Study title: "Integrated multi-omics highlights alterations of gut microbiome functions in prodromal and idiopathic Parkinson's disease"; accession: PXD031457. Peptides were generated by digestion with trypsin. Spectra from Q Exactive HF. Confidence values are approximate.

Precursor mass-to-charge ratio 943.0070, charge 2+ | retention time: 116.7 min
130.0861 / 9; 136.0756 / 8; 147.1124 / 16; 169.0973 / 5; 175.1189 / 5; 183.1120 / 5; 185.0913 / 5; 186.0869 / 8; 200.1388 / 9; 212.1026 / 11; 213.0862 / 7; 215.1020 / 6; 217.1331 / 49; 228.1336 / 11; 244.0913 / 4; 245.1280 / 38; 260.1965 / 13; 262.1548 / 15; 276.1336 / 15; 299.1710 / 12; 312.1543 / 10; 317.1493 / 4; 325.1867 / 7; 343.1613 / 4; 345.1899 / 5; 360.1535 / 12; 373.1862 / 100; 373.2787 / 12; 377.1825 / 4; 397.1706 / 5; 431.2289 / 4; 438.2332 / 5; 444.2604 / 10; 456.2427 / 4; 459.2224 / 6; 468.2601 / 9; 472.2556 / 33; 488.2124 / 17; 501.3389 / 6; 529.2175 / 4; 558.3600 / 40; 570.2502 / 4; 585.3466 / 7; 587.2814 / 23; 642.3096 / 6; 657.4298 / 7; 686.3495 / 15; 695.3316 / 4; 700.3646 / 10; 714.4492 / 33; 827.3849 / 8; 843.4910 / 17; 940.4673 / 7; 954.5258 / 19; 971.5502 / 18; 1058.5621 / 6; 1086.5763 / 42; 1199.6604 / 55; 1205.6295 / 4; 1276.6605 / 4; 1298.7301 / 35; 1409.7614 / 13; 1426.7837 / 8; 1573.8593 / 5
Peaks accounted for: 130.09 [y1-NH3] | 147.11 [y1] | 185.09 [int. DP-CO] | 186.09 [int. GQ] | 200.14 [int. QV-CO] | 213.09 [int. DP] | 215.10 [b2] | 217.13 [int. PF-CO] | 228.13 [int. QV] | 244.09 [int. DQ] | 245.13 [int. PF] | 260.20 [y2] | 276.13 [int. FQ] | 299.17 [int. GQL] | 312.15 [b3] | 343.16 [int. EGVG] | 360.15 [int. DPF] | 373.19 [int. PFQ] | 373.28 [y3] | 431.23 [a4] | 456.24 [int. QVLD] | 459.22 [b4] | 472.26 [int. PFQV] | 488.21 [int. DPFQ] | 501.34 [y4] | 558.36 [y5] | 570.25 [b5-NH3] | 587.28 [b5] | 657.43 [y6] | 686.35 [b6] | 700.36 [int. PFQVLD] | 714.45 [y7] | 843.49 [y8] | 954.53 [y9-NH3] | 971.55 [y9] | 1086.58 [y10] | 1199.66 [y11] | 1298.73 [y12] | 1409.76 [y13-NH3] | 1426.78 [y13] | 1573.86 [y14]
Peptide candidates:
1) VDPFQVLDQEGVGQLIK (almost certain)
Calculated mass: 1883.9993 Da
Share of listed intensity explained: 83%
Backbone bonds with an ion: 15 of 16
Observed mass: 1883.999 Da
Order not shown by the fragments: V1-D2